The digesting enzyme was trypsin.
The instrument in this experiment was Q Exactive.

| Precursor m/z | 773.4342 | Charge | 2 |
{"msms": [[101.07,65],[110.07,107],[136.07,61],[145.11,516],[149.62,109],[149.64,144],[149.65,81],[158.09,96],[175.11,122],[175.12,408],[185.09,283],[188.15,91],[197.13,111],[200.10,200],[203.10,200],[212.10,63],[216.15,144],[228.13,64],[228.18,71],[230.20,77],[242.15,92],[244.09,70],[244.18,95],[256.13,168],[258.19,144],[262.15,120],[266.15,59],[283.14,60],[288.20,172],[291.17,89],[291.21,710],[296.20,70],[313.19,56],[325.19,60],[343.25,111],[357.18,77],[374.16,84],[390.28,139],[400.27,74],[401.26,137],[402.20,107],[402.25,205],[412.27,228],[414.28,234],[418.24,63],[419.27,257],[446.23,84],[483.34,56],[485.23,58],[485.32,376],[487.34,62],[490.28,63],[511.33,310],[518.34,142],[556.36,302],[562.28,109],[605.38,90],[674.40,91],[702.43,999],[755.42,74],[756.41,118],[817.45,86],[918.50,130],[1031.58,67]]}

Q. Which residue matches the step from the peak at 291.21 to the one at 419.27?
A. Here the gap is 128.06, a match for glutamine (Q) with its residue mass of 128.06.

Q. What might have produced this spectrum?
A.
1. TTAQLLTDPSVQK[iTRAQ4plex] (0.99)

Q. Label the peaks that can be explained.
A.
- 291.21: y1
- 419.27: y2
- 518.34: y3
- 605.38: y4
- 702.43: y5
- 817.45: y6
- 918.50: y7
- 1031.58: y8
- 203.10: b2
- 402.20: b4
- 401.26: y2-H2O
- 402.25: y2-NH3
- 185.09: b2-H2O
- 256.13: b3-H2O
- 175.11: a2
- 313.19: internal AQL
- 101.07: immonium Q
- 145.11: cleaved tag

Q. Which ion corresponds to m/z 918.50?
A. The peak at m/z 918.50 is the ion y7, which here means the last 7 residues (TDPSVQK), charge 1+.

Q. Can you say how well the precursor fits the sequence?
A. The theoretical value, m/z 773.4339, yields a relative error of +0.4 ppm.